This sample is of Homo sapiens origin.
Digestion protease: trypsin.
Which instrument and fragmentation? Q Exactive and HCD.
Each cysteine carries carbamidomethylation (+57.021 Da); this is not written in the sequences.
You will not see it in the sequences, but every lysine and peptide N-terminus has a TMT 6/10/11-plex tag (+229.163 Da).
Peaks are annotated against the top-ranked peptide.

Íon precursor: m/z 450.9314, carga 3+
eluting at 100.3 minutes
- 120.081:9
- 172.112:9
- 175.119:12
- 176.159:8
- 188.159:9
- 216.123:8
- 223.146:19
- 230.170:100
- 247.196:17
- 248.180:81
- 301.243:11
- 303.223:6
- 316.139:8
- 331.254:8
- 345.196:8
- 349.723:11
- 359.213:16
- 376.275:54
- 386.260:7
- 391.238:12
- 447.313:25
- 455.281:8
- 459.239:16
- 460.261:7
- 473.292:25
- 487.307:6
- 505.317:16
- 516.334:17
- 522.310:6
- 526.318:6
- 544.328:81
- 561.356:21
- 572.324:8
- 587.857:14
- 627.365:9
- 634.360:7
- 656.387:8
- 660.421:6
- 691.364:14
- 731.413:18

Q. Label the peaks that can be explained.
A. 230.170 intact tag, 544.328 b4, 376.275 y1, 473.292 b3, 447.313 y2, 561.356 y3, 516.334 a4, 691.364 b5, 301.243 a1, 627.365 b5-64, 455.281 b3-18, 386.260 b2, 660.421 y4, 526.318 b4-18

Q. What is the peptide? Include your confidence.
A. VGSAM(+15.99)VNAK
How sure: 0.99

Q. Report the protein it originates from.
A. Coagulation factor XIII A chain (F13A1, P00488), residues 262 to 270.

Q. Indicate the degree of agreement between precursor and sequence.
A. The calculated m/z is 450.9320, so the error is -1.4 ppm.